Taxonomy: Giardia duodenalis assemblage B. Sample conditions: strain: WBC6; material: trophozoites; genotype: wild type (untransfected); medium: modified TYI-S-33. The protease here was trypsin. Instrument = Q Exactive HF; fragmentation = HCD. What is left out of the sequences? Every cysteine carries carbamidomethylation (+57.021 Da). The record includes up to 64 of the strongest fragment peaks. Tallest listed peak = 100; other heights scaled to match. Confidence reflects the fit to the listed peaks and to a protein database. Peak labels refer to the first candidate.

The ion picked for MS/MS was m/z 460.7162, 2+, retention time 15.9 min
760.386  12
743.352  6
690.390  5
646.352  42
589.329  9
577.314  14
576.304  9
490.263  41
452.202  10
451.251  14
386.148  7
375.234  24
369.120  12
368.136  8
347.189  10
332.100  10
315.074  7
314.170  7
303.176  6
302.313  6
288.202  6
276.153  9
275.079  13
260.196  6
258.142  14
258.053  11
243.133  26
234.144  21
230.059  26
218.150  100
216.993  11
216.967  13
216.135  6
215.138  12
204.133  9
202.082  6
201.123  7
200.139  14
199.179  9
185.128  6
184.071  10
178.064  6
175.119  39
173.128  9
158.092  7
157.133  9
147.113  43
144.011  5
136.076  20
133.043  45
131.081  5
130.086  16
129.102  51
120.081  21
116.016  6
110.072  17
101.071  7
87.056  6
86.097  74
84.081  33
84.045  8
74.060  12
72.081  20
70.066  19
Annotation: imm V at 72.081 | imm L/I at 86.097 | imm N at 87.056 | a1 at 133.043 | y1-NH3 at 158.092 | y1 at 175.119 | b2-NH3 at 258.053 | b2 at 275.079 | y2 at 288.202 | b3-NH3 at 315.074 | b3 at 332.100 | y3 at 375.234 | prec-NH3++ at 452.202 | y4 at 490.263 | y5 at 589.329 | y6 at 646.352 | y7 at 760.386
Top hit: CNGVDSIR [firm, 99%]
Modifications: only the fixed ones
Molecular formula: C35H61N13O14S
Monoisotopic mass: 919.4182 Da
Error: -0.3 ppm
Explained intensity: 35%
Cleavages seen: 7 of 7
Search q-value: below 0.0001
Species: Giardia duodenalis
Residues whose order the peaks leave open: none